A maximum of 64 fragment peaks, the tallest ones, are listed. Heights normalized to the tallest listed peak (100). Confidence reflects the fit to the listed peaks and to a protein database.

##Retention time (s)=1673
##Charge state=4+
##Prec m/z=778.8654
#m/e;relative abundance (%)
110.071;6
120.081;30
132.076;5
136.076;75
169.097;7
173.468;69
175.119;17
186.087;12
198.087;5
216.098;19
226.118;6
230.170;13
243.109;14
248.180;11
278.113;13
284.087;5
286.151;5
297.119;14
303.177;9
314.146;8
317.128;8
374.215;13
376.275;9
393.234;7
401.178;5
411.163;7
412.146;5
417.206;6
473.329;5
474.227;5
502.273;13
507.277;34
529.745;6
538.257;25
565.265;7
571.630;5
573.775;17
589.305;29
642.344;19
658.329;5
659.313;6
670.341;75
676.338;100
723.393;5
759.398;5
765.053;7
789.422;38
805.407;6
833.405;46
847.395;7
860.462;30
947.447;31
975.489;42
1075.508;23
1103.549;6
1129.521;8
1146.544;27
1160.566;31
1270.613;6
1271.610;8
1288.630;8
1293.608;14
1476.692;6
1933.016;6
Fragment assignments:
175.119	y1 +R
303.177	y2 +Q
374.215	y3 +A
502.273	y4 +Q
589.305	y5 +S
676.338	y6 +S
789.422	y7 +L
860.462	y8 +A
975.489	y9 +D
1103.549	y10 +Q
1160.566	y11 +G
1288.630	y12 +Q
1476.692	y14 +GM
393.234	b1 +[TMT6plex]-Y
507.277	b2 +N
670.341	b3 +Y
833.405	b4 +Y
947.447	b5 +N
1075.508	b6 +Q
1146.544	b7 +A
1293.608	b8 +F
286.151	y2-17
658.329	y6-18
659.313	y6-17
1270.613	y12-18
1271.610	y12-17
1129.521	b7-17
642.344	a3
805.407	a4
186.087	internal QG
198.087	internal SQ-18
216.098	internal SQ
243.109	internal NQ
278.113	internal NY
314.146	internal NQA
317.128	internal QGM
401.178	internal SQQG
120.081	imm F
136.076	imm Y
230.170	whole tag
Top candidate: [TMT6plex]-YNYYNQAFSQQGMQGQDALSSQAQR [0.99]
Modifications: a TMT 6/10/11-plex tag on the N-terminus | Calculated monoisotopic mass: 3111.4308 Da | Precursor error: +0.6 ppm | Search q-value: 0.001 | Source protein: RNA polymerase II degradation factor 1 (CTHT_0035110, G0S6P4) | Position in protein: 623-647 | Taxon: Chaetomium thermophilum | Order taken from the database: S9-Q11, G12-M13

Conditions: The biological source of the sample is Thermochaetoides thermophila. Sample details: strain: CGMCC 3.17990; material: mycelium; medium: CCM medium; time: 3 days growth; temperature: 30, 50 and 55 °C mixed in one TMT set; fraction: 2. Proteolysis was carried out with trypsin. How were the spectra acquired? On Q Exactive Plus, using HCD.